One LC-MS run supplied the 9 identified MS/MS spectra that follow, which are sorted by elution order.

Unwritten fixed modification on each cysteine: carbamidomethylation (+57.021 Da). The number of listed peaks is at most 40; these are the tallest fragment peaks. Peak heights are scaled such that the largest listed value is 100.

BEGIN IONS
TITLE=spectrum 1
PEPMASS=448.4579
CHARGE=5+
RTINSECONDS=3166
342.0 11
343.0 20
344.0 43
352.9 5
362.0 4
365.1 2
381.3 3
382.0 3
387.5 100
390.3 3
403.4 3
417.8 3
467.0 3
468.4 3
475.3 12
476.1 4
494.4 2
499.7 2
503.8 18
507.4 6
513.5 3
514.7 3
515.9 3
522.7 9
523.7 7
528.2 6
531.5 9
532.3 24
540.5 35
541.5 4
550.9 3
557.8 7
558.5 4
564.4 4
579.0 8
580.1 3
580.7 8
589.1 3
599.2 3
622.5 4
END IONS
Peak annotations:
mz,ion
475.3,y8++
580.7,y10++ +PL
387.5,y10+++
365.1,b3 +LNH
540.5,b10++
531.5,b10-H2O++ or b5-H2O
532.3,b5-NH3 or y9++
Sequence: LNHLASTVKDPLAKKAFQKE
ID confidence: good
Source protein: Probable UTP--glucose-1-phosphate uridylyltransferase (fyu1, P78811); Precursor neutral mass: 2237.253 Da; Stretches of unproven order: L1-H3, L4-D10, P11-L12, A13-E20

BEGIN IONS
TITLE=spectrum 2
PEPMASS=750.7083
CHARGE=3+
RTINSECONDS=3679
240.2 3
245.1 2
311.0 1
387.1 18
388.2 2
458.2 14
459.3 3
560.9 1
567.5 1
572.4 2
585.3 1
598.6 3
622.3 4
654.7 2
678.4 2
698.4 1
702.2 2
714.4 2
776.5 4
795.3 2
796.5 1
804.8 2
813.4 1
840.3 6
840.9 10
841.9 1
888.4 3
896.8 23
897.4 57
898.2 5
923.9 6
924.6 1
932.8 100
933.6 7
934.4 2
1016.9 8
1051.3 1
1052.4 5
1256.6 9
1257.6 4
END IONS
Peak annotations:
mz,ion
387.1,y4
458.2,y5 +A
795.3,b8
840.3,b17++
897.4,b18++ +I
598.6,b18+++
932.8,b19++ +A
1016.9,b21++ +PA
1052.4,b22++ +A
388.2,y4 iso1
459.3,y5 iso1
Sequence: HQGGSNTLQQTKDVGGAIAPAAE
ID confidence: good
Source protein: V-type proton ATPase subunit D (vma8, O59823); Precursor neutral mass: 2249.103 Da; Stretches of unproven order: H1-L8, Q9-A17, P20-A21

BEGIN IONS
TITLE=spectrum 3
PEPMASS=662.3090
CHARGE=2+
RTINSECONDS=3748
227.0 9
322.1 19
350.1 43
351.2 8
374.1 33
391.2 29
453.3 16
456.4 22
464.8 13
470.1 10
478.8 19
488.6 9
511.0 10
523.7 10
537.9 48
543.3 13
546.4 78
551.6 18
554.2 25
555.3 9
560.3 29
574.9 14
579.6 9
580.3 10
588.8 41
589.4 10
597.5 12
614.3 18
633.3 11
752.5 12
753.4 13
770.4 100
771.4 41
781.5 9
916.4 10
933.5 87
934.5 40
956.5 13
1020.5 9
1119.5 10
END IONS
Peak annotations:
mz,ion
391.2,y3 +WGE
554.2,y4 +Y
781.5,y7 +AGV
543.3,b4
614.3,b5 +A
770.4,b7 +GV
933.5,b8 +Y
1119.5,b9 +W
560.3,b9++
588.8,b10++ +G
374.1,y3-NH3
753.4,b7-NH3
916.4,b8-NH3
555.3,y4 iso1
771.4,b7 iso1
934.5,b8 iso1
Sequence: HKNYAGVYWGE
ID confidence: firm
Source protein: Probable pyruvate decarboxylase Pdc101 (pdc101, Q92345); Precursor neutral mass: 1322.603 Da; Stretches of unproven order: H1-Y4, G6-V7

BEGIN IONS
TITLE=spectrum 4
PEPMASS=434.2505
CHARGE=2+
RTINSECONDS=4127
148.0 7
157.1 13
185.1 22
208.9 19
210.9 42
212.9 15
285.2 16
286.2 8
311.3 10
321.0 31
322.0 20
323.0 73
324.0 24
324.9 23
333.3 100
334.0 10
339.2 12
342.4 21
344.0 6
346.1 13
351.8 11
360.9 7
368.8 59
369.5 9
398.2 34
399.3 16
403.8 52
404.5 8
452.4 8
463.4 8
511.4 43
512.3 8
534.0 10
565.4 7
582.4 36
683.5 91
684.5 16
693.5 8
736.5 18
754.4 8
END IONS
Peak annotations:
mz,ion
148.0,y1 +E
285.2,y2 +H
398.2,y3 +L
511.4,y4 +L
582.4,y5 +A
683.5,y6 +T
342.4,y6++
754.4,y7 +A
185.1,b2 +LA
360.9,b7++
736.5,y7-H2O
339.2,b4-H2O
452.4,b5-H2O
565.4,b6-H2O
157.1,a2
512.3,y4 iso1
684.5,y6 iso1
Sequence: LATALLHE
ID confidence: firm
Source protein: UBX domain-containing protein 3 (ubx3, Q9UT81); Precursor neutral mass: 866.486 Da; Stretches of unproven order: none

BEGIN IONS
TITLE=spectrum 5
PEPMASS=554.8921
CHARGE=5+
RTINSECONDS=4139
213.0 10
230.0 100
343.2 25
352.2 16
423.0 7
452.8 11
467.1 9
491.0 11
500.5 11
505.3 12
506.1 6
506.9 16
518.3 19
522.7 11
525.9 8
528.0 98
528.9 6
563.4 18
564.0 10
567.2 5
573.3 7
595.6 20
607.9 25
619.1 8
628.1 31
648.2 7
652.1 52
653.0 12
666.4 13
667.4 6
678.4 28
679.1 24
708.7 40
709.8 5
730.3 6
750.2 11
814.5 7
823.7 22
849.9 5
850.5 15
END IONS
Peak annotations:
mz,ion
505.3,y4
730.3,y6 +PK
563.4,y10++
628.1,y11++ +E
678.4,y12++ +T
452.8,y12+++
666.4,b6
595.6,b10++
652.1,b11++ +L
708.7,b12++ +L
823.7,b14++ +TE
352.2,b3-NH3
648.2,b6-H2O
814.5,b14-H2O++
849.9,b15-H2O++
528.0,y9++ or y14+++
667.4,b6 iso1
Sequence: LRVAPEEHPCLLTEAPLNPKSNRE
ID confidence: good
Source protein: Actin (act1, P10989); Precursor neutral mass: 2769.424 Da; Stretches of unproven order: L1-E6, E7-C10, A15-N18, P19-K20, S21-E24

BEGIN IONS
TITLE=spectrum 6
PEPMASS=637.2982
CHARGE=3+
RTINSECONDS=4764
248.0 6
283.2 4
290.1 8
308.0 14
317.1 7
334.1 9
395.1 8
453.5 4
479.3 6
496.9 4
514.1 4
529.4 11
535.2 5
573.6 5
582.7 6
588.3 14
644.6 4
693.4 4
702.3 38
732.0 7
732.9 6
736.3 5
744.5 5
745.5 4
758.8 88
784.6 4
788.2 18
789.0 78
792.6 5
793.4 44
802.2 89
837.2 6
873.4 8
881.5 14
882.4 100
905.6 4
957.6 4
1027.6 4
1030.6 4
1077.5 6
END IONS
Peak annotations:
mz,ion
308.0,y2 +CE
395.1,y3 +S
736.3,y12++
792.6,b6
514.1,b8++ +SF
702.3,b11++ +FDN
758.8,b12++ +I
802.2,b13++ +S
290.1,y2-H2O
283.2,a2
529.4,b13-H2O+++ or b13-NH3+++
588.3,y14+++ or b14+++
881.5,y14++ or b14++
Sequence: FYKPKQSFFDNISCE
ID confidence: firm
Source protein: Protein sum2 (sum2, Q9HGL3); Precursor neutral mass: 1908.873 Da; Stretches of unproven order: F1-K3, P4-Q6, S7-F8, F9-N11, C14-E15

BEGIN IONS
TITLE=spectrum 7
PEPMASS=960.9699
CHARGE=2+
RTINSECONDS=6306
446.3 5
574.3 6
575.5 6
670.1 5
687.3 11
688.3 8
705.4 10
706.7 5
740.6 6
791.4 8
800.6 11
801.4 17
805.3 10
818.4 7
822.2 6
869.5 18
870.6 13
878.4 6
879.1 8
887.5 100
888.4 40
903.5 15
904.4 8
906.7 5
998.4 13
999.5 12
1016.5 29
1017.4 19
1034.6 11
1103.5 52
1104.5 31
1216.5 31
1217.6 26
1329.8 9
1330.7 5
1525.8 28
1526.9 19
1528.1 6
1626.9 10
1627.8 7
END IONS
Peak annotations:
mz,ion
887.5,y8
1016.5,y9 +E
1103.5,y10 +S
1216.5,y11 +I
1329.8,y12 +I
705.4,b6
818.4,b7 +I
1034.6,b9 +SE
1525.8,b14
1626.9,b15 +T
869.5,y8-H2O
998.4,y9-H2O
446.3,b4-H2O
574.3,b5-H2O
575.5,b5-NH3
687.3,b6-H2O
800.6,b7-H2O
801.4,b7-NH3
870.6,y8-H2O iso1
888.4,y8 iso1
1017.4,y9 iso1
1104.5,y10 iso1
1217.6,y11 iso1
1330.7,y12 iso1
1526.9,b14 iso1
1627.8,b15 iso1
Sequence: NTFTQIISEPSHGITFE
ID confidence: firm
Source protein: BSD domain-containing protein C22A12.14c (SPAC22A12.14c, O13905); Precursor neutral mass: 1919.925 Da; Stretches of unproven order: N1-Q5, P10-I14, F16-E17

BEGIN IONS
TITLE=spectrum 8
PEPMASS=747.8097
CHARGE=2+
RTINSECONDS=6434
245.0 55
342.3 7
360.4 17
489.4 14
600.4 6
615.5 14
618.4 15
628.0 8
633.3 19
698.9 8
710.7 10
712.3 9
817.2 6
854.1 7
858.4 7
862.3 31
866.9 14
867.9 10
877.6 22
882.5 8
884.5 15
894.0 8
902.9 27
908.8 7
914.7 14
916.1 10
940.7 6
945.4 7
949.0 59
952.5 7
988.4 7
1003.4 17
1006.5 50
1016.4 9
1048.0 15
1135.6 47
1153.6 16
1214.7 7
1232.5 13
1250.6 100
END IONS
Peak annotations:
mz,ion
245.0,y2 +PE
360.4,y3 +D
618.4,y5 +EE
862.3,y7 +DE
1006.5,y9 +GS
1153.6,y10 +F
633.3,b6
877.6,b8 +DE
1135.6,b10 +EE
1250.6,b11 +D
600.4,y5-H2O
615.5,b6-H2O
1232.5,b11-H2O
489.4,b4 or y4
Sequence: IDLFGSDEEEDPE
ID confidence: firm
Source protein: Elongation factor 1-beta (tef5, O74173); Precursor neutral mass: 1493.605 Da; Stretches of unproven order: I1-L3, G5-S6, D7-E8, P12-E13

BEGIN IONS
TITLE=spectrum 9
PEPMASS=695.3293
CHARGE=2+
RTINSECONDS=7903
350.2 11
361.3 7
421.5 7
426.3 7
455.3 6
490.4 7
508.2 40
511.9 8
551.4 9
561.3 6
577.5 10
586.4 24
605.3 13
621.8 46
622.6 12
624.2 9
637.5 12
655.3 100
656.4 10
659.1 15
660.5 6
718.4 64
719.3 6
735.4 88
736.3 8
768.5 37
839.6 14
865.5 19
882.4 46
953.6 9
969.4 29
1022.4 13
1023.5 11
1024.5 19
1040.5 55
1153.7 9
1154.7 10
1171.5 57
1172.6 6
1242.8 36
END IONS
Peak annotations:
mz,ion
350.2,y3 +MAE
508.2,y5 +SA
655.3,y6 +F
768.5,y7 +I
839.6,y8 +A
953.6,y9 +N
1024.5,y10 +A
1171.5,y11 +F
551.4,b5
735.4,b7 +AI
882.4,b8 +F
969.4,b9 +S
1040.5,b10 +A
490.4,y5-H2O
605.3,b6-NH3
718.4,b7-NH3
865.5,b8-NH3
1022.4,b10-H2O
1153.7,b11-H2O or y11-H2O
1242.8,y12 or b12
656.4,y6 iso1
719.3,b7-NH3 iso1
736.3,b7 iso1
1172.6,y11 iso1
Sequence: FAFANAIFSAMAE
ID confidence: good
Source protein: ATP synthase subunit gamma, mitochondrial (atp3, O74754); Precursor neutral mass: 1388.644 Da; Stretches of unproven order: F1-A2, M11-E13

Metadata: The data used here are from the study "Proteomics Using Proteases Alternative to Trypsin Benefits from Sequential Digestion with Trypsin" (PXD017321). The origin of the sample is Schizosaccharomyces pombe OY26. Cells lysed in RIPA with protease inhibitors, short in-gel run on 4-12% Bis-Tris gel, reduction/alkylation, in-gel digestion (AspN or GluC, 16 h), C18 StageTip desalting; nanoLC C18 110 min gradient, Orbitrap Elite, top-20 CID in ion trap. Sample details: strain: oy26; material: whole cell lysate; extract: in-gel digest with GluC. The proteins had been digested by Glu-C. These are CID spectra acquired on LTQ Orbitrap Elite. Fragment m/z values are accurate only to about 0.5.